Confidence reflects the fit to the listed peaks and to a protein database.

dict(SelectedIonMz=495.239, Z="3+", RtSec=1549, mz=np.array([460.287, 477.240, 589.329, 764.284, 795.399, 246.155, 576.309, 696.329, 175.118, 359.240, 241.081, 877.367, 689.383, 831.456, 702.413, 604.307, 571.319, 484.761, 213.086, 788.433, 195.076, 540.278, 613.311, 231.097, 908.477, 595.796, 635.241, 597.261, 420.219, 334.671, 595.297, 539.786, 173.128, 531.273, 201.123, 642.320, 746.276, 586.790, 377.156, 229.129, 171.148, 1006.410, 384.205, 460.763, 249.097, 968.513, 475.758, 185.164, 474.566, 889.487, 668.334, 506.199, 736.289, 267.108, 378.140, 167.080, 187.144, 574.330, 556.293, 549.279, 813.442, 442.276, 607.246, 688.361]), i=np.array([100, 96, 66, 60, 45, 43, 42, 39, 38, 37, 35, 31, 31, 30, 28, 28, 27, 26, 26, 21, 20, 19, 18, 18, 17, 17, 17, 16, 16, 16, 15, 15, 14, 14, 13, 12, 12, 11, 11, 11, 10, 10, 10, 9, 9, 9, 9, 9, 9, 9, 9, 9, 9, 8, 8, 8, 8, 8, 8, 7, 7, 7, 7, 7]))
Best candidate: EEEQHELETLAR
Certainty: 99%
Other possibilities: n/a
Modified residues: none
Elemental formula: C61H98N18O25
Explained intensity: 52%
Bonds covered: 9 of 11
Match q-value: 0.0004
Neutral mass: 1482.695 Da
Interpreted peaks:
- y1, 175.118
- y2, 246.155
- y3, 359.240
- y4, 460.287
- y5, 589.329
- y6, 702.413
- y7, 831.456
- y8, 968.513
- y8++, 484.761
- y10++, 613.311
- y2-NH3, 229.129
- y4-H2O, 442.276
- y5-H2O, 571.319
- y7-H2O, 813.442
- y8-H2O++, 475.758
- y9-H2O++, 539.786
- y9-NH3++, 540.278
- y10-H2O++, 604.307
- b2-H2O, 241.081
- b5-H2O, 635.241
- b6-H2O, 764.284
- b7-H2O, 877.367
- b8-H2O, 1006.410
- a2, 231.097
- internal HE-H2O, 249.097
- internal HE, 267.108

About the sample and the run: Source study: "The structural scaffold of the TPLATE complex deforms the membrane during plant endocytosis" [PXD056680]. Source species: Arabidopsis thaliana. The sample was digested using trypsin.